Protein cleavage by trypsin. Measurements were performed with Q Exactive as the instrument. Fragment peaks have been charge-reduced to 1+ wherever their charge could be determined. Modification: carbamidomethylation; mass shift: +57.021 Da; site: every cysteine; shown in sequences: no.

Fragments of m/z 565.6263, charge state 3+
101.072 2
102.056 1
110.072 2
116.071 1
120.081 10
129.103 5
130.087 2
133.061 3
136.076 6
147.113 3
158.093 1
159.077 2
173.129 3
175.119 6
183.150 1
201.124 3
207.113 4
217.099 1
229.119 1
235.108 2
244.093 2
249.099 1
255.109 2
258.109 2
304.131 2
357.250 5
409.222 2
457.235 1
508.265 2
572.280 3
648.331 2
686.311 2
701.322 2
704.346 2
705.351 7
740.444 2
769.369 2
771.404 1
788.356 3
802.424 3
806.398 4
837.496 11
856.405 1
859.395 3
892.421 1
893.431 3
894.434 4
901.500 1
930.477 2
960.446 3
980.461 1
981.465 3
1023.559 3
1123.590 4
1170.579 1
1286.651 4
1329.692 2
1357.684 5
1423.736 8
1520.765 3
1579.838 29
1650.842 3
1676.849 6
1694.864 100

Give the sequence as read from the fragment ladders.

The precursor appears at m/z 565.6263 with charge 3+; its neutral mass is 1693.857 Da.

Here is the y series, read from the C-terminus and starting from water plus a proton (19.018):
y1 175.119: +156.101 = R
y3 409.222: +234.103 = perhaps A + Y, or F + S, or H + P (order unknown)
y4 572.280: +163.058 = Y
y5 701.322: +129.042 = E
y6 788.356: +87.034 = S
y7 859.395: +71.039 = A
y8 960.446: +101.051 = T
y10 1170.579: +210.133 = perhaps L/I + P (order unknown)
y12 1423.736: +253.157 = perhaps P + R (order unknown)
y13 1579.838: +156.102 = R
Taking the last y ion from MH+ leaves 115.03 = D

Starting from a proton (1.007), the b series reads from the N-terminus:
b? 1123.590: +1122.583 = a gap of unknown composition
b? 1286.651: +163.061 = Y
b? 1357.684: +71.033 = A
b? 1520.765: +163.081 = Y
Final b -> MH+ less water: 156.09 = R

Together the steps give DR[253.157 Da][210.133 Da]TASEYAYR, with each open stretch written as its mass.

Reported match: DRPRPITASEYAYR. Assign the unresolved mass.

253.157: PR, 253.154 by calculation
210.133: PI, 210.137 by calculation
The peptide's calculated mass is 1693.854 Da.

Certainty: 99%
Fragment annotation: 1694.86 = parent+ | 1579.84 = y13+ | 1423.74 = y12+ | 175.12 = y1+ | 136.08 = immonium Y | 1357.68 = b12+ | 1123.59 = b10+ | 1286.65 = b11+ | 1520.77 = b13+ | 572.28 = y4+ | 788.36 = y6+ | 859.40 = y7+ | 960.45 = y8+ | 508.27 = b4-NH3+ | 255.11 = b2-NH3+ | 409.22 = y3+ | 1329.69 = a12+ | 701.32 = y5+ | 102.06 = immonium E | 158.09 = y1-NH3+ | 1170.58 = y10+